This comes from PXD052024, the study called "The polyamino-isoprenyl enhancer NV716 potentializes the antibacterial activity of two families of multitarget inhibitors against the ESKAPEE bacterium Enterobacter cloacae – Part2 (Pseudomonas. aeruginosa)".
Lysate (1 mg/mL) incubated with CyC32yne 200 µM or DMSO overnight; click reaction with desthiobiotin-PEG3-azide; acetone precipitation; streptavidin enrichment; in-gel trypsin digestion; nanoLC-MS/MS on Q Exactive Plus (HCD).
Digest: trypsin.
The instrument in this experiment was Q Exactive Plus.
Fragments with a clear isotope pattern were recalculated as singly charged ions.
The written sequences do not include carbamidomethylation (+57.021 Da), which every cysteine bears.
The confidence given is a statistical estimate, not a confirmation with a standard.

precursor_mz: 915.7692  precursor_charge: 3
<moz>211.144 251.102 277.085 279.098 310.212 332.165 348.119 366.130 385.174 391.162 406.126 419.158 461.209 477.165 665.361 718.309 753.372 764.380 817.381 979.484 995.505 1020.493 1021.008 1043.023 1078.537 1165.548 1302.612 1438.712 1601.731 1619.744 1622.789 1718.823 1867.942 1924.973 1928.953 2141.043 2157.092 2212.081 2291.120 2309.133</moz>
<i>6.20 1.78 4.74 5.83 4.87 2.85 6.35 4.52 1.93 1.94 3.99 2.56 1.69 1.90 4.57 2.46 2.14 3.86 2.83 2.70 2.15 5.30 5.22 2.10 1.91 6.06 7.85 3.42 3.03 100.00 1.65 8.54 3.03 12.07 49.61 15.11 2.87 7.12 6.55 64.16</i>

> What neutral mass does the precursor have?
2744.286 Da, where the mass equals 3 times (m/z − 1.00728).

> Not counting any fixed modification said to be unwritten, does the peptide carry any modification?
Yes, as follows: oxidation on M3.

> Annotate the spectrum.
665.361 → y5
979.484 → y8 +AQD
1165.548 → y10 +GE
1302.612 → y11 +H
1619.744 → y14 +PGY
1718.823 → y15 +V
1928.953 → y17 +PL
1043.023 → y19^2 +GV
1078.537 → y20^2 +A
332.165 → b3 +ALM[+15.9949]
461.209 → b4 +E
718.309 → b7 +EAG
817.381 → b8 +V
1601.731 → y14-H2O
211.144 → int. PL
277.085 → int. M[+15.9949]E
310.212 → int. VPL
406.126 → int. M[+15.9949]EE
477.165 → int. M[+15.9949]EEA

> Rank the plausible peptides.
  ALM[+15.9949]EEAGVPLVPGYHGEAQDLETFR (90%)

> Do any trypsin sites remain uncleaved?
No missed sites.

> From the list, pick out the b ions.
b3, b4, b7 and b8.